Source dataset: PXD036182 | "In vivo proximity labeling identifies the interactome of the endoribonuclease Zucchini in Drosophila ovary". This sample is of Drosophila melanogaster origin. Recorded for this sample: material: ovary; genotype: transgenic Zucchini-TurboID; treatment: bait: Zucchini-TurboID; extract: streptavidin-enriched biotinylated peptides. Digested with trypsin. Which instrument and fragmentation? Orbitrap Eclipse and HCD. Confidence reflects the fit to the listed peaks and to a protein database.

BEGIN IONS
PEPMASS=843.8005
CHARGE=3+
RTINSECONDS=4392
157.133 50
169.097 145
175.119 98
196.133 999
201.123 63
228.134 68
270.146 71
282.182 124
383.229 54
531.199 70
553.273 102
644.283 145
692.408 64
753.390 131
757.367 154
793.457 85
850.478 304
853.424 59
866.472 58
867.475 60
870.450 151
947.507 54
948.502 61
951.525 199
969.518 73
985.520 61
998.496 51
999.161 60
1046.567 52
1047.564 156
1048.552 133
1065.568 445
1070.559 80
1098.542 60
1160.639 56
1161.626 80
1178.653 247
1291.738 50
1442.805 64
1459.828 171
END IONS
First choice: NC(cam)QQLLLVTPAILNTGTFTAVVR - 99%
Modifications: carbamidomethylation on C2
Chemical formula: C112H189N31O33S
Calculated monoisotopic mass: 2528.3785 Da
Bond coverage: 14 of 22
Precursor neutral mass: 2528.380 Da
Residues whose order the peaks leave open: N1-Q4, P10-A11, F18-V22
Labelled peaks: y10 1065.57 | y8 850.48 | y11 1178.65 | y9 951.53 | y14 1459.83 | y10-H2O 1047.56 | b6 757.37 | b7 870.45 | internal-PA 169.10 | b5 644.28 | y10-NH3 1048.55 | internal-PAI 282.18 | y1 175.12 | y7 793.46 | b9 1070.56 | y11-NH3 1161.63 | b8 969.52 | internal-TPA 270.15 | b4 531.20 | internal-LN 228.13 | y6 692.41 | y14-NH3 1442.81 | internal-VT 201.12 | b7-NH3 853.42 | y11-H2O 1160.64 | internal-TPAI 383.23 | y12 1291.74